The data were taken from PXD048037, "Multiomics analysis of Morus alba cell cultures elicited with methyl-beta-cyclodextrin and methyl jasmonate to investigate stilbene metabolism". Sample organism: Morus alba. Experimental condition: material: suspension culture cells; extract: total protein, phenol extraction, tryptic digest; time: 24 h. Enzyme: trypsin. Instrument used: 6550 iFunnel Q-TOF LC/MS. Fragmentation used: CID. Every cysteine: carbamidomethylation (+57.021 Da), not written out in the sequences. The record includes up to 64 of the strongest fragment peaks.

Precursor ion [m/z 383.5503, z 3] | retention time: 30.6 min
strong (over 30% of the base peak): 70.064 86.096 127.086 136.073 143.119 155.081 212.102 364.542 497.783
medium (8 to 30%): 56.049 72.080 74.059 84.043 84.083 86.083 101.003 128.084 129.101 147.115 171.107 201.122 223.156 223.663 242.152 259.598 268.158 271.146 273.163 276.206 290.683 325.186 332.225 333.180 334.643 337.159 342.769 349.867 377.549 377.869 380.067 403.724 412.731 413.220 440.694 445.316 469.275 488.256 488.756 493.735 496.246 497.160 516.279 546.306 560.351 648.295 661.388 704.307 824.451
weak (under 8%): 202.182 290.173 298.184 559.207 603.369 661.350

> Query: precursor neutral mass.
M = (m/z − 1.00728) × 3 = 1147.629 Da.

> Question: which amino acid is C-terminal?
K (lysine).

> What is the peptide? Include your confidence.
GPGLYTDIGKK, 0.99

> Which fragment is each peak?
70.064 is immonium P; 74.059 is y1(2+); 86.096 is immonium L/I; 127.086 is a2; 129.101 is y1-18; 147.115 is y1; 155.081 is b2; 212.102 is b3; 223.156 is y4(2+); 325.186 is b4; 332.225 is y3; 364.542 is y10(3+); 377.549 is parent-18(3+); 377.869 is parent-17(3+); 403.724 is y7-18(2+); 412.731 is y7(2+); 445.316 is y4; 469.275 is y8(2+); 488.256 is b5; 497.783 is y9(2+); 546.306 is y10(2+); 560.351 is y5; 661.388 is y6; 824.451 is y7